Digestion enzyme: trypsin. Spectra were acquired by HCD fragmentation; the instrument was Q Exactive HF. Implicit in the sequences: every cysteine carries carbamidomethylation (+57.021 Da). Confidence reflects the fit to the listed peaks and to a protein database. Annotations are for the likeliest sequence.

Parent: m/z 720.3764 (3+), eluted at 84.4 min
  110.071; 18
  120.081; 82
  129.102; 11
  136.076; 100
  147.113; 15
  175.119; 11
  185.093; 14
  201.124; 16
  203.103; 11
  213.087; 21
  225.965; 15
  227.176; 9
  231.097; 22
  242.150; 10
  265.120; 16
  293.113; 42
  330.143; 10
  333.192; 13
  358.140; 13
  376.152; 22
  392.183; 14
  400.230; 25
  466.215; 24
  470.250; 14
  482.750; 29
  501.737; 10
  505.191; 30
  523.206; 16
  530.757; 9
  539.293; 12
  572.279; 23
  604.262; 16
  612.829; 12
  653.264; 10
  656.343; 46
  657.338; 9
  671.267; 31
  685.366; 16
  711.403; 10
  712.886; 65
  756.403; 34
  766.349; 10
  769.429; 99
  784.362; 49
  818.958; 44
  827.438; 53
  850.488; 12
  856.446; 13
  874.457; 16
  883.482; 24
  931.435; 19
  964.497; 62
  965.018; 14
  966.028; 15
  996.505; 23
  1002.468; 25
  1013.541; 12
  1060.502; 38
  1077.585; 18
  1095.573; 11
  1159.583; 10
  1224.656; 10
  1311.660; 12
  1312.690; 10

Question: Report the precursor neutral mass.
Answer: 2158.107 Da, i.e. (m/z − 1.00728) × 3.

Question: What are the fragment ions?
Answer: imm. H (110.071) | imm. F (120.081) | imm. Y (136.076) | y1 (175.119) | int(LS) (201.124) | a2 (203.103) | b2-H2O (213.087) | int(LL) (227.176) | b2 (231.097) | int(ALG) (242.150) | int(TY) (265.120) | int(YE) (293.113) | b3-H2O (376.152) | int(YEV) (392.183) | y3 (400.230) | y9++ (482.750) | b4-H2O (505.191) | b4 (523.206) | y10++ (539.293) | y5 (572.279) | b5-H2O (604.262) | y11++ (612.829) | y12++ (656.343) | y6 (685.366) | y13++ (712.886) | y7 (756.403) | y14++ (769.429) | y15++ (818.958) | y8 (827.438) | y16++ (883.482) | y9 (964.497) | y17++ (965.018) | y10 (1077.585) | y11 (1224.656)

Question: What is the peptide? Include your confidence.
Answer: ETYEVLLSFIHAALGDQPR
Est. probability: 0.99

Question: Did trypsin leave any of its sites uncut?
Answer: Missed cleavages: none.

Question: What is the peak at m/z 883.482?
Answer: m/z 883.482 is y16++: the last 16 residues (EVLLSFIHAALGDQPR), charge 2+.

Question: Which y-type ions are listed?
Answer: y1, y3, y5, y6, y7, y8, y9, y10, y11, y12, y13, y14, y15, y16 and y17.